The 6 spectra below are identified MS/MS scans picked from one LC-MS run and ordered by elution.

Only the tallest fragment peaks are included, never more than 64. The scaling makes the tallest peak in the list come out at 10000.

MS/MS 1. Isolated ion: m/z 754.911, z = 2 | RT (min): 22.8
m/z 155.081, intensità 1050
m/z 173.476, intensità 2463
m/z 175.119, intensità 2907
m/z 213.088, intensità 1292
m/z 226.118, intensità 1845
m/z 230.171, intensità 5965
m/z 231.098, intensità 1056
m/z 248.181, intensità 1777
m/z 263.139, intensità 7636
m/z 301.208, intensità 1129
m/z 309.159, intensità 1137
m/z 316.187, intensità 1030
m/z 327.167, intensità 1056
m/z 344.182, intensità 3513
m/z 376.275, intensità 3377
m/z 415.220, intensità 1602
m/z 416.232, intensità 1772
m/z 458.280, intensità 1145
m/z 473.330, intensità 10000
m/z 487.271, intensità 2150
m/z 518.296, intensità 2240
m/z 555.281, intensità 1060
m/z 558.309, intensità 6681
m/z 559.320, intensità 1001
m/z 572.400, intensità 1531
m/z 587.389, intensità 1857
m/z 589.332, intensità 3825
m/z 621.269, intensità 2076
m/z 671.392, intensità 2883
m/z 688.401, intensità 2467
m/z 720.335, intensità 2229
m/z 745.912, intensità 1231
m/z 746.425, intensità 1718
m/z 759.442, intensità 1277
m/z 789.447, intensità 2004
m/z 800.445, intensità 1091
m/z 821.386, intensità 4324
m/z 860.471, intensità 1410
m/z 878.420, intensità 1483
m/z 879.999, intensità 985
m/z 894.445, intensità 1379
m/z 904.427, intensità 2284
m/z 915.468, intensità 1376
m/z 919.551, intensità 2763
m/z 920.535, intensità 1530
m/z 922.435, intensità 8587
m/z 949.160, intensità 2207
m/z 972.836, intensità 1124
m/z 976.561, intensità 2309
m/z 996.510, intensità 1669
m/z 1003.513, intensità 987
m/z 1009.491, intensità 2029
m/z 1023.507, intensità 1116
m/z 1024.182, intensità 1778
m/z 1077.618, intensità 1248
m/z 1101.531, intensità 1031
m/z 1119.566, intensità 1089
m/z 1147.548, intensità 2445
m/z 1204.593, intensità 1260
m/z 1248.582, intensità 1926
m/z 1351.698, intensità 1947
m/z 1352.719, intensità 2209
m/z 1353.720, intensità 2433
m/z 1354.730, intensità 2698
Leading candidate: [TMT6plex]-YLEDGDTVVLR
Confidence: 0.90
Molecular formula: C64[13C]4H110N15[15N]O22 | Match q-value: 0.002 | Measured neutral mass: 1507.807 Da
Fragment annotation:
* 175.12 = y1
* 230.17 = tag ion
* 587.39 = y5
* 745.91 = prec-H2O 2+
* 759.44 = y7
* 894.45 = a6
* 904.43 = b6-H2O
* 922.44 = b6
* 1003.51 = y9

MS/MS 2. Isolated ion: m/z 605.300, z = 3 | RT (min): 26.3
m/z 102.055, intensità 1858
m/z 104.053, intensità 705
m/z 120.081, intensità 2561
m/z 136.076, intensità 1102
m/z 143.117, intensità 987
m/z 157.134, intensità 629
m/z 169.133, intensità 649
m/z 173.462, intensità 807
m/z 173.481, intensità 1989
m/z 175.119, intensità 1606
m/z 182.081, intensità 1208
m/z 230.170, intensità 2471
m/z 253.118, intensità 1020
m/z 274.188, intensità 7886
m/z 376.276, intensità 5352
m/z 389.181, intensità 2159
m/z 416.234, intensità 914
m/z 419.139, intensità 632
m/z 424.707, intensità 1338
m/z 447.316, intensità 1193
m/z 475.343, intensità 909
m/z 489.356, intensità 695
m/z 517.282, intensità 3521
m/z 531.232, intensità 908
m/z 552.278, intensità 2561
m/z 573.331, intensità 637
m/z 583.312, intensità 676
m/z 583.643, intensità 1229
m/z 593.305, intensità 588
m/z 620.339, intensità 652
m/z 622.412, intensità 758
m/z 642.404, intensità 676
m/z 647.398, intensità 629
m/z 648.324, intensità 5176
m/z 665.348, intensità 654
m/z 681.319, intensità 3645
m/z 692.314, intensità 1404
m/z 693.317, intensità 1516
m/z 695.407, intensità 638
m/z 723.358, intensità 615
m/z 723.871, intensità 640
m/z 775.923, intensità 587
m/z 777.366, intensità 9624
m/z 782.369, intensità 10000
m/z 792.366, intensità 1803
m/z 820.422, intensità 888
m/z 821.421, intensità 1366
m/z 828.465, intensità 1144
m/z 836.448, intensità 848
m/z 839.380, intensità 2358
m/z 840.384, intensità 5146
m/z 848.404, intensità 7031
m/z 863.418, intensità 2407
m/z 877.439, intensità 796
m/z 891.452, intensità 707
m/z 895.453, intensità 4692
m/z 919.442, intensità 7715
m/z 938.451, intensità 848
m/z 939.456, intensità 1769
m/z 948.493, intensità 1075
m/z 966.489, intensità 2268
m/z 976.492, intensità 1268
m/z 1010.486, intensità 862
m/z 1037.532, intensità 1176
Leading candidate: [TMT6plex]-ADTMEAALTEYDVR
Confidence: 0.99
Molecular formula: C74[13C]4H125N18[15N]O28S | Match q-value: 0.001 | Measured neutral mass: 1812.878 Da
Fragment annotation:
* 102.06 = imm(E)
* 104.05 = imm(M)
* 136.08 = imm(Y)
* 175.12 = y1
* 230.17 = tag ion
* 274.19 = y2
* 416.23 = b2
* 517.28 = b3
* 552.28 = y4
* 648.32 = b4
* 681.32 = y5
* 777.37 = b5
* 782.37 = y6
* 848.40 = b6
* 877.44 = y7-H2O
* 895.45 = y7
* 919.44 = b7
* 966.49 = y8
* 1037.53 = y9

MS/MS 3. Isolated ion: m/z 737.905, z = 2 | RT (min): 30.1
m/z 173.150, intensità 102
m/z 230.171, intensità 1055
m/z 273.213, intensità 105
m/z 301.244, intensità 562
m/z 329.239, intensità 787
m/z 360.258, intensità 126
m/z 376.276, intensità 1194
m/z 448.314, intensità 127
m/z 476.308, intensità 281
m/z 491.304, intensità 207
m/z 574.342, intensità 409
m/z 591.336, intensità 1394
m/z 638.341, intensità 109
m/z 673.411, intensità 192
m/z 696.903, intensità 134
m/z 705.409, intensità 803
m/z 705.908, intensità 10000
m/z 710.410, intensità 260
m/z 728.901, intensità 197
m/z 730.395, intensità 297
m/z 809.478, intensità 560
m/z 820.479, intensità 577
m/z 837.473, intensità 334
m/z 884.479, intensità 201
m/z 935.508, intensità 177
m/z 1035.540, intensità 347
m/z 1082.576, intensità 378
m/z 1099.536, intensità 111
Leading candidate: [TMT6plex]-VFDFVM[Oxidation]DK[TMT6plex]
Confidence: 0.99
Molecular formula: C63[13C]8H109N11[15N]2O18S | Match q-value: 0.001 | Measured neutral mass: 1473.795 Da
Fragment annotation:
* 230.17 = tag ion
* 301.24 = a1
* 329.24 = b1
* 376.28 = y1
* 448.31 = a2
* 476.31 = b2
* 491.30 = y2
* 574.34 = y3-CH4SO
* 591.34 = b3
* 638.34 = y3
* 673.41 = y4-CH4SO
* 705.91 = prec-CH4SO 2+
* 728.90 = prec-H2O 2+
* 809.48 = a5
* 820.48 = y5-CH4SO
* 837.47 = b5
* 884.48 = y5
* 935.51 = y6-CH4SO
* 1035.54 = b7-CH4SO
* 1082.58 = y7-CH4SO
* 1099.54 = b7

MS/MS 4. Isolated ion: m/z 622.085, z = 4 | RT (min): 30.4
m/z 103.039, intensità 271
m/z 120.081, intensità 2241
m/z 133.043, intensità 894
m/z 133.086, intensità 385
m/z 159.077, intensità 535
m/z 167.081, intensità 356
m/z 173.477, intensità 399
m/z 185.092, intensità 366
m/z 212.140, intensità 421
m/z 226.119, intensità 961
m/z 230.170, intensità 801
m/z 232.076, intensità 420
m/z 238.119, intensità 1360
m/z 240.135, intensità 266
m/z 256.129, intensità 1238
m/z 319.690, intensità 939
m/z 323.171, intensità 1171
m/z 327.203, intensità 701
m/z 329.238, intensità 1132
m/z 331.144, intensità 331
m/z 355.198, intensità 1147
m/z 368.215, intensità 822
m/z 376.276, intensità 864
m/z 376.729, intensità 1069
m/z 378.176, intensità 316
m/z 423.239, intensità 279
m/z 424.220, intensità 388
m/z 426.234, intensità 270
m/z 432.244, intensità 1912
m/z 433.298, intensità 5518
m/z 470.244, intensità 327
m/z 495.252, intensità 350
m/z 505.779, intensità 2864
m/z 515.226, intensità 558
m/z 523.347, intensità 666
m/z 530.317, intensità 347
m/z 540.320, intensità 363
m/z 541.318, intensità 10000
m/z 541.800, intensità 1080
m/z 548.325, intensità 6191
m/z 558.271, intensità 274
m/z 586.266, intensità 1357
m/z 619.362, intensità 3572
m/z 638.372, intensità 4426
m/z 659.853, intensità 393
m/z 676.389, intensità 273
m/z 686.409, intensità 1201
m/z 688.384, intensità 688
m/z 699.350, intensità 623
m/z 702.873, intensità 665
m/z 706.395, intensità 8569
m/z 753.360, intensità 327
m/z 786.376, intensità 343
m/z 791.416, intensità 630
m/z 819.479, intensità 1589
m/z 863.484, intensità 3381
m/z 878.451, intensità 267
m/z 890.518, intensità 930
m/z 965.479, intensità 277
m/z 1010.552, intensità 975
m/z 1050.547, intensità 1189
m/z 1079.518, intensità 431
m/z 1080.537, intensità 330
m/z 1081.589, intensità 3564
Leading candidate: [TMT6plex]-VPDPPQFAPSAVC[Carbamidomethyl]AISADGK[TMT6plex]
Confidence: 0.99
Molecular formula: C105[13C]8H179N25[15N]2O33S | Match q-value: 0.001 | Measured neutral mass: 2484.311 Da
Fragment annotation:
* 120.08 = imm(F)
* 133.04 = imm(C(cam))
* 159.08 = internal SA
* 167.08 = internal PS-H2O
* 185.09 = internal PS
* 226.12 = internal PQ
* 230.17 = tag ion
* 232.08 = internal C[Carbamidomethyl]A
* 238.12 = internal APS-H2O
* 256.13 = internal APS
* 323.17 = internal PPQ
* 329.24 = b1
* 331.14 = internal AVC[Carbamidomethyl]
* 355.20 = internal PSAV
* 376.28 = y1
* 433.30 = y2
* 470.24 = internal PPQF
* 515.23 = internal PSAVC[Carbamidomethyl]
* 530.32 = y3-H2O
* 541.32 = b3
* 548.33 = y3
* 586.27 = internal PSAVC[Carbamidomethyl]A
* 619.36 = y4
* 638.37 = b4
* 688.38 = y5-H2O
* 702.87 = y12 2+
* 706.40 = y5
* 819.48 = y6
* 863.48 = b6
* 890.52 = y7
* 1010.55 = b7
* 1050.55 = y8
* 1081.59 = b8

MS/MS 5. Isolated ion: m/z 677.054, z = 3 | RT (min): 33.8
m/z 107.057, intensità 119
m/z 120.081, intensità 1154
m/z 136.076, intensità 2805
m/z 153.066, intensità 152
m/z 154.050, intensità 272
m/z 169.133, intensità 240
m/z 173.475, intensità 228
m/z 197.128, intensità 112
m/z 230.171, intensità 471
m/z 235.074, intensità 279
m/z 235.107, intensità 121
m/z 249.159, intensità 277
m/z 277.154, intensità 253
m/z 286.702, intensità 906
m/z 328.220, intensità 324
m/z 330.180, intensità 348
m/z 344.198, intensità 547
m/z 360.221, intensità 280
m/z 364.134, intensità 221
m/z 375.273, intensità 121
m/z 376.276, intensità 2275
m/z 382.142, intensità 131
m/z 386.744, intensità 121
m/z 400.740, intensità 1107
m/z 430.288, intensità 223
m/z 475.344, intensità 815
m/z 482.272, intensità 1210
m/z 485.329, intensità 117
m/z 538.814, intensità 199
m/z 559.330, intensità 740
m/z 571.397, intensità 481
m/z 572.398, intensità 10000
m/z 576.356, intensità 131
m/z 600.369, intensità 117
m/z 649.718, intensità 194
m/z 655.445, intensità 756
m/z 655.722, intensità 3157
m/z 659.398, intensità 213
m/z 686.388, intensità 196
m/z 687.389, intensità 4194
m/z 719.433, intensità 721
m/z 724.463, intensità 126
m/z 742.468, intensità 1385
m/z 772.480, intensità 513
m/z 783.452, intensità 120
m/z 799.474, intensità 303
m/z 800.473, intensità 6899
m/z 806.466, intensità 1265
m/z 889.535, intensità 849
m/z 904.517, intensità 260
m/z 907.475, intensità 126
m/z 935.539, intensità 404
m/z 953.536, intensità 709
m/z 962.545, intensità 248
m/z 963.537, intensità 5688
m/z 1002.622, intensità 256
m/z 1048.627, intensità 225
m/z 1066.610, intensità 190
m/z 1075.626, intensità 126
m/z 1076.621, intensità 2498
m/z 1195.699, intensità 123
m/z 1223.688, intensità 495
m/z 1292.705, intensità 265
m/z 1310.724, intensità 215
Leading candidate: [TMT6plex]-SLEQIYLFSM[Oxidation]PVK[TMT6plex]
Confidence: 0.99
Molecular formula: C89[13C]8H155N17[15N]2O25S | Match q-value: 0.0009 | Measured neutral mass: 2028.140 Da
Fragment annotation:
* 120.08 = imm(F)
* 136.08 = imm(Y)
* 169.13 = internal PV-CO
* 197.13 = internal PV
* 230.17 = tag ion
* 235.07 = internal SM[Oxidation]
* 235.11 = internal FS
* 249.16 = internal IY-CO
* 277.15 = internal IY
* 286.70 = y3 2+
* 328.22 = y4-CH4SO 2+
* 360.22 = y4 2+
* 364.13 = internal FSM[Oxidation]-H2O
* 376.28 = y1
* 382.14 = internal FSM[Oxidation]
* 430.29 = b2
* 475.34 = y2
* 559.33 = b3
* 572.40 = y3
* 655.72 = prec-CH4SO 3+
* 659.40 = a4
* 687.39 = b4
* 719.43 = y4
* 742.47 = y5-CH4SO
* 772.48 = a5
* 783.45 = b5-NH3
* 800.47 = b5
* 806.47 = y5
* 889.54 = y6-CH4SO
* 935.54 = a6
* 953.54 = y6
* 963.54 = b6
* 1002.62 = y7-CH4SO
* 1048.63 = a7
* 1066.61 = y7
* 1076.62 = b7
* 1195.70 = a8
* 1223.69 = b8
* 1292.71 = b9-H2O
* 1310.72 = b9

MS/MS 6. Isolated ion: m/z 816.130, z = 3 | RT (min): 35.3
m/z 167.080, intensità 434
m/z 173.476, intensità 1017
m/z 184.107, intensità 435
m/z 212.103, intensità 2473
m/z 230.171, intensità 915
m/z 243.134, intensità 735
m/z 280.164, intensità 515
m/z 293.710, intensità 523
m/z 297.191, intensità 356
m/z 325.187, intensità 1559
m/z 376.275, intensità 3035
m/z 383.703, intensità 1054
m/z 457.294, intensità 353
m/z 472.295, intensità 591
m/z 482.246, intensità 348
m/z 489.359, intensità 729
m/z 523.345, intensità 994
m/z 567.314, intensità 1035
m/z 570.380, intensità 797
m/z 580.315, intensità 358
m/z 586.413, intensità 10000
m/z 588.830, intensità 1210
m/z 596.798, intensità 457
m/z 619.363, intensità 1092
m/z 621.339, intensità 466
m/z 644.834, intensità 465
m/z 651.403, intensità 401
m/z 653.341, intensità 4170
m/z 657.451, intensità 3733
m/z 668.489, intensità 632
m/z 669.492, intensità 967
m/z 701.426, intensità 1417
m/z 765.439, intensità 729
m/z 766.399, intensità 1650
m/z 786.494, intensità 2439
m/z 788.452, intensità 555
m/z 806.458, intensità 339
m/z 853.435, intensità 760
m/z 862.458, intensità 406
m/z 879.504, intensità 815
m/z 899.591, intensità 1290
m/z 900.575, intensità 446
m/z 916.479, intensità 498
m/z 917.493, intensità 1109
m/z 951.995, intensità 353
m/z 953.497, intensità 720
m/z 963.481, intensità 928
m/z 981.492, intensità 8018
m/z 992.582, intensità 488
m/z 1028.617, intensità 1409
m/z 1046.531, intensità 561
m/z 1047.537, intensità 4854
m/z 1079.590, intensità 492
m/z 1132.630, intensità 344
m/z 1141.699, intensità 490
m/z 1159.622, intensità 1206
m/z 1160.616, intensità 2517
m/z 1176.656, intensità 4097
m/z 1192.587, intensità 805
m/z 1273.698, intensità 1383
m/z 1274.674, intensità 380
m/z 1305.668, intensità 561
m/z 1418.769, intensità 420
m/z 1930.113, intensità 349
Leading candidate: [TMT6plex]-EIFM[Oxidation]SQPNLLELEAPIK[TMT6plex]
Confidence: 0.99
Molecular formula: C106[13C]8H186N22[15N]2O32S | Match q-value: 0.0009 | Measured neutral mass: 2445.368 Da
Fragment annotation:
* 184.11 = internal PN-CO
* 212.10 = internal PN
* 230.17 = tag ion
* 243.13 = internal LE
* 293.71 = y3 2+
* 325.19 = internal PNL
* 376.28 = y1
* 472.30 = b2
* 489.36 = y2
* 567.31 = internal PNLLE
* 586.41 = y3
* 619.36 = b3
* 657.45 = y4
* 766.40 = b4
* 786.49 = y5
* 853.44 = b5
* 917.49 = b6-CH4SO
* 953.50 = a6
* 963.48 = b6-H2O
* 981.49 = b6
* 1028.62 = y7
* 1141.70 = y8
* 1192.59 = b8
* 1305.67 = b9
* 1418.77 = b10

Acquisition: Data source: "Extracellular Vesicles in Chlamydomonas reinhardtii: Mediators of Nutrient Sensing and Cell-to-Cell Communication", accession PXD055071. The sample was prepared from Chlamydomonas reinhardtii. Recorded for this sample: material: extracellular vesicles from culture medium. The proteins underwent trypsin digestion. The instrument in this experiment was Orbitrap Fusion; ions were fragmented by HCD.